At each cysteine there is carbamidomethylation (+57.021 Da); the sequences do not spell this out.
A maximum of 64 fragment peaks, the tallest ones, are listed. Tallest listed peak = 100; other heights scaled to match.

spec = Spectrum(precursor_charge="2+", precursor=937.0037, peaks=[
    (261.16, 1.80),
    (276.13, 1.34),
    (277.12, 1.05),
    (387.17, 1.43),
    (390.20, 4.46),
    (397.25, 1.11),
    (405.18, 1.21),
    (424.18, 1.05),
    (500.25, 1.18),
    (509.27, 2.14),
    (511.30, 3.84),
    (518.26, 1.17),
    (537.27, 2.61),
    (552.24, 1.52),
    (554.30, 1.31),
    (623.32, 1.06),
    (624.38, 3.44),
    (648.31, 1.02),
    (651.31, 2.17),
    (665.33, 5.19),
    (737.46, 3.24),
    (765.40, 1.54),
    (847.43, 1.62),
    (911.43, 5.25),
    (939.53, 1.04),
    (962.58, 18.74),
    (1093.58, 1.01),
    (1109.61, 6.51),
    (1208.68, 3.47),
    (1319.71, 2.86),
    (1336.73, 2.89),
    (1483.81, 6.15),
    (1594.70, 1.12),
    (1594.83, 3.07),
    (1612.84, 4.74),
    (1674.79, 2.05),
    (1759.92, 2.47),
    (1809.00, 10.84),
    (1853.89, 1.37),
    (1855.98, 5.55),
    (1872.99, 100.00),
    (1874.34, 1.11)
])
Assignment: IFEFQVM[Oxidation]PQLLNHLK
Probability: 99%
Modifications: oxidation on M7
Chemical formula: C88H137N21O22S
Monoisotopic mass: 1871.9968 Da
Precursor error: -2.1 ppm
Explained intensity: 85%
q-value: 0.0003
Neutral mass: 1871.993 Da
Fragment annotation: 1872.99 [p] | 962.58 [y8] | 1109.61 [y9] | 1483.81 [y12] | 911.43 [b7] | 665.33 [b5] | 1612.84 [y13] | 390.20 [b3] | 511.30 [y4] | 1208.68 [y10] | 624.38 [y5] | 737.46 [y6] | 1594.83 [y13-18] | 1336.73 [y11] | 1319.71 [y11-17] | 537.27 [b4] | 1759.92 [y14] | 509.27 [a4] | 261.16 [b2] | 847.43 [b7-64] | 552.24 [internal FEFQ] | 387.17 [internal EFQ-18] | 405.18 [internal EFQ] | 397.25 [y3] | 424.18 [internal FEF] | 648.31 [b5-17]

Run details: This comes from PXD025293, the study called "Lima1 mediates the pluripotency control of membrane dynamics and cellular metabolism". Species sampled: Mus musculus. Experimental condition: treatment: proximity-dependent biotinylation of Lima1 interactors; extract: anti-biotin antibody enrichment of biotinylated peptides. Proteolytic enzyme: trypsin. The instrument used was timsTOF Pro. Fragments with a clear isotope pattern were recalculated as singly charged ions.